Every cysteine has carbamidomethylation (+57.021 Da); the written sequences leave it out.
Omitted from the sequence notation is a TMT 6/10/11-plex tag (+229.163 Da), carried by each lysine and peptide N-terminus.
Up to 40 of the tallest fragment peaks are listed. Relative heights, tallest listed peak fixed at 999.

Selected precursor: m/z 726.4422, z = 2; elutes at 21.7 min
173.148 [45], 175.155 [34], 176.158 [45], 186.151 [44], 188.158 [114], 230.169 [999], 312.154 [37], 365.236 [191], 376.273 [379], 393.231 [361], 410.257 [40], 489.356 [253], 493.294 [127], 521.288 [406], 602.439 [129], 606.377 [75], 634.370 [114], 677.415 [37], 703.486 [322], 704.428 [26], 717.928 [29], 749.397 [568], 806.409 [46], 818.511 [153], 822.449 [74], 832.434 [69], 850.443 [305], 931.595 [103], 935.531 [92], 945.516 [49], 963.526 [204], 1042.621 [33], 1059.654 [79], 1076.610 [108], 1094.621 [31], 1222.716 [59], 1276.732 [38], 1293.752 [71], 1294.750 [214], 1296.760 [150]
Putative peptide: YQLDTLLK (prob. 0.99)
Calculated monoisotopic mass: 1450.8801 Da
Error: -7.1 ppm
Cleavages seen: 7 of 7
Ions assigned:
* 230.169 = whole tag
* 365.236 = a1
* 376.273 = y1
* 393.231 = b1
* 489.356 = y2
* 493.294 = a2
* 521.288 = b2
* 602.439 = y3
* 606.377 = a3
* 634.370 = b3
* 703.486 = y4
* 717.928 = precursor-NH3++
* 749.397 = b4
* 818.511 = y5
* 822.449 = a5
* 832.434 = b5-H2O
* 850.443 = b5
* 931.595 = y6
* 935.531 = a6
* 945.516 = b6-H2O
* 963.526 = b6
* 1042.621 = y7-NH3
* 1059.654 = y7
* 1076.610 = b7

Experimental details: They suggest casein labelled with tandem mass tags (TMT) and measured in four runs, possibly as a method or standard test. The peptides result from digestion with trypsin. Fragmentation | HCD.